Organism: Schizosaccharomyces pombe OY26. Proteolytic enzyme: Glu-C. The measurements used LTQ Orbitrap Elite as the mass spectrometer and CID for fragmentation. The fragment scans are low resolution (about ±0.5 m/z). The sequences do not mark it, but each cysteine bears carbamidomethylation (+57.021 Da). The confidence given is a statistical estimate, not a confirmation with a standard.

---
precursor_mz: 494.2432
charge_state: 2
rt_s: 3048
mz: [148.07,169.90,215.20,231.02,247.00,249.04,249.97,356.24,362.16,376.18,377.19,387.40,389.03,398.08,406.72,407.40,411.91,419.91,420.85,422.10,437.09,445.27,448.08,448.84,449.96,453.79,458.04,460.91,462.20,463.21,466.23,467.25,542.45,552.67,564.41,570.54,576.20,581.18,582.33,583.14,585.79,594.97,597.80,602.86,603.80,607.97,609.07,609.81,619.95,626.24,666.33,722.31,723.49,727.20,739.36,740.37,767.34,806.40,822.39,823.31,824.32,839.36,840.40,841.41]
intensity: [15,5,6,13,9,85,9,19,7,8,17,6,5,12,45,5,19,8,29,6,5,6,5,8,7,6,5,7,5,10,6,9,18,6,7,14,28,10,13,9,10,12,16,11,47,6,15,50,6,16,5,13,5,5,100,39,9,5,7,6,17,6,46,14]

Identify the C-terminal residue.
E, glutamate.

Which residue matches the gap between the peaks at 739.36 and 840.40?
Delta = 101.04; match: threonine (T) (residue mass 101.05).

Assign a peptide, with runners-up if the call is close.
1) YGKNYITE (0.99)

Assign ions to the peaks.
148.07 y(1); 249.04 y(2); 362.16 y(3); 767.34 y(6); 824.32 y(7); 463.21 b(4); 626.24 b(5); 739.36 b(6); 840.40 b(7); 420.85 b(7)^2; 806.40 y(7)-H2O; 445.27 b(4)-H2O; 722.31 b(6)-NH3; 822.39 b(7)-H2O; 723.49 b(6)-NH3 13C; 740.37 b(6) 13C; 841.41 b(7) 13C

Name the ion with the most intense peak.
m/z 739.36 represents b(6), namely the first 6 residues (YGKNYI), charge 1+.

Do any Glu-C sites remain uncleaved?
Zero missed sites.

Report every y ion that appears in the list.
y1, y2, y3, y6 and y7.

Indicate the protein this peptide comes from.
RuvB-like helicase 2 (rvb2, O94692), residues 440 to 447.